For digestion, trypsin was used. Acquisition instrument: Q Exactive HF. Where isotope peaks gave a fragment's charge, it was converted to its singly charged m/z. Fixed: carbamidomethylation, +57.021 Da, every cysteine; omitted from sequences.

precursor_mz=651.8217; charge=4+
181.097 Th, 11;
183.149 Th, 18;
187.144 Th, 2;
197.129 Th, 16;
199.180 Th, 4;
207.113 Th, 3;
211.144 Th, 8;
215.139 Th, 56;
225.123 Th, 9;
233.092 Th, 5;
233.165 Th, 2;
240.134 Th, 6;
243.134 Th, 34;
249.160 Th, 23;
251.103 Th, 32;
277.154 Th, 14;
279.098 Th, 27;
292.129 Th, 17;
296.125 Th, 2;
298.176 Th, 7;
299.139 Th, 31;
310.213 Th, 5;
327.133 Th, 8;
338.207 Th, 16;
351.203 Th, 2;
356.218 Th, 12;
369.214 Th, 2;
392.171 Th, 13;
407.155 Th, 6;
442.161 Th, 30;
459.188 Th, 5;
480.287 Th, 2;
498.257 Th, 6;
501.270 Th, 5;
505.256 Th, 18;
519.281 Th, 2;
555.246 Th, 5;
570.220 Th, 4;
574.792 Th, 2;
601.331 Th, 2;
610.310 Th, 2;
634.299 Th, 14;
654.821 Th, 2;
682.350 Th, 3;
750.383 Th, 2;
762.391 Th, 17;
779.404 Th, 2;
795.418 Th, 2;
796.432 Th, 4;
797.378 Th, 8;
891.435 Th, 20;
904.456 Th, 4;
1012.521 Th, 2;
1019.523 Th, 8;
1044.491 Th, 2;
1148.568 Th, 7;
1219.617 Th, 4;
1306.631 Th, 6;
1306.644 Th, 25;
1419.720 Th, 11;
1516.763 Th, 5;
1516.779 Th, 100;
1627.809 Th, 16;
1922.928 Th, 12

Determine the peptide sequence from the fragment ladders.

Precursor (4+) at m/z 651.8217: neutral mass 2603.258 Da.

Series: y; read from: C-terminus; start: water plus a proton (19.018):
y? 392.171: +373.153 = an unread stretch
y? 505.256: +113.085 = L/I
y? 634.299: +129.043 = E
y? 762.391: +128.092 = K
y? 891.435: +129.044 = E
y? 1019.523: +128.088 = K
y? 1148.568: +129.045 = E
y? 1219.617: +71.049 = A
y? 1306.644: +87.027 = S
y? 1419.720: +113.076 = L/I
y? 1516.779: +97.059 = P
y? 1922.928: +406.149 = an unread stretch
Remaining mass between the last y ion and MH+: 681.34 = an unread stretch

b series, read from the N-terminus, beginning at a proton (1.007):
b2 243.134: +242.127 = possibly E + L/I, or K + N (order not shown)
b3 356.218: +113.084 = L/I
b4 519.281: +163.063 = Y
b5 682.350: +163.069 = Y
b6 797.378: +115.028 = D

Across the two ladders, b 797.378 to the complement of y 1516.779: 291.12 = possibly Q + Y (order not shown)

These singly charged ions give only part of the sequence: [242.127 Da]LYYD[291.12 Da]PLSAEKEKEL[373.153 Da]. Read L as L or I.

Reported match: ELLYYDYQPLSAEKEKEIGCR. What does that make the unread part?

242.127 = EL (calculated 242.127)
291.12 = YQ (calculated 291.122)
373.153 = GC(+57.02)R (calculated 373.153)
The peptide's calculated mass is 2603.258 Da.

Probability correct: 0.99
Peak annotations: y3 at 392.171 | y4 at 505.256 | y5 at 634.299 | y6 at 762.391 | y7 at 891.435 | y8 at 1019.523 | y9 at 1148.568 | y9++ at 574.792 | y10 at 1219.617 | y10++ at 610.310 | y11 at 1306.644 | y12 at 1419.720 | y13 at 1516.779 | y15++ at 904.456 | y16 at 1922.928 | b2 at 243.134 | b3 at 356.218 | b4 at 519.281 | b5 at 682.350 | b6 at 797.378 | y13-NH3++ at 750.383 | y14-NH3 at 1627.809 | b2-H2O at 225.123 | b3-H2O at 338.207 | b4-H2O at 501.270 | a2 at 215.139 | internal-PL-CO at 183.149 | internal-PL at 211.144 | internal-LY-CO at 249.160 | internal-YD-CO at 251.103 | internal-LY at 277.154 | internal-YD at 279.098 | internal-YQ at 292.129 | internal-PLS at 298.176 | internal-YY-CO at 299.139 | internal-YY at 327.133 | internal-PLSA at 369.214 | internal-DYQ at 407.155 | internal-YYD at 442.161 | internal-PLSAE at 498.257 | internal-LYYD at 555.246 | internal-YDYQ at 570.220